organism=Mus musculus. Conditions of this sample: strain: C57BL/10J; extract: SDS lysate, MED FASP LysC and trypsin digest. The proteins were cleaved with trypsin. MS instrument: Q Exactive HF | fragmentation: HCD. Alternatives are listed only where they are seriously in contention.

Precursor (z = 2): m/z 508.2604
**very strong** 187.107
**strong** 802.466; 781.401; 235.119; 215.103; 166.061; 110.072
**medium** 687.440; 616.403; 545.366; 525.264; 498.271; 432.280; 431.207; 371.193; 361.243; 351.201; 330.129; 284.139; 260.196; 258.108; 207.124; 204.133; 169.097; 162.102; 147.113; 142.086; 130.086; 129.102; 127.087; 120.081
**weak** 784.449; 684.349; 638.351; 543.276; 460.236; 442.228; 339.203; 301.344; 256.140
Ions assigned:
mz,ion
110.07,immonium H
120.08,immonium F
129.10,y1-H2O
130.09,y1-NH3
147.11,y1
187.11,y2-NH3
204.13,y2
207.12,a2
235.12,b2
284.14,int PW
351.20,y3
431.21,int PWF
498.27,y4
684.35,y5
781.40,y6
Interpretation: PHPWFFGK
Posterior probability: 99%
PTMs: none
Monoisotopic mass: 1014.5076 Da
Error: -1.3 ppm
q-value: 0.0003
Organism: Mus musculus